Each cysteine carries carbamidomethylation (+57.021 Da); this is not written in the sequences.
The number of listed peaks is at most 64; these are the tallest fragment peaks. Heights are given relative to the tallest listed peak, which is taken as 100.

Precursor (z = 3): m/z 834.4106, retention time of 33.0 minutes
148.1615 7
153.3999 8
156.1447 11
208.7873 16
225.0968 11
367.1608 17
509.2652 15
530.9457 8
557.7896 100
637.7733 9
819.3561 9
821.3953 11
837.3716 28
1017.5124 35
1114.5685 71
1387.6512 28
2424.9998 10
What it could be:
#1 HSPTSEPTPPGDALPPVSSPHTHR - low
Fragment matches:
ion	m/z
y_10++	557.7896
y_10+	1114.5685
y_9+	1017.5124
b_8+	837.3716
b_14+	1387.6512
int. PPGD	367.1608
y_9++	509.2652
y_7+	821.3953
b_2+	225.0968
b_8-H2O+	819.3561

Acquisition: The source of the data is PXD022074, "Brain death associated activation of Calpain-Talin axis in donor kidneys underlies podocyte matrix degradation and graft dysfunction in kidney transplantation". Organism(s): Homo sapiens. The sample: run type: fraction series; material: kidney cortex biopsy, pooled; fraction: gel slice 09. Proteins were subjected to digestion with trypsin. The spectra were recorded on Q Exactive HF.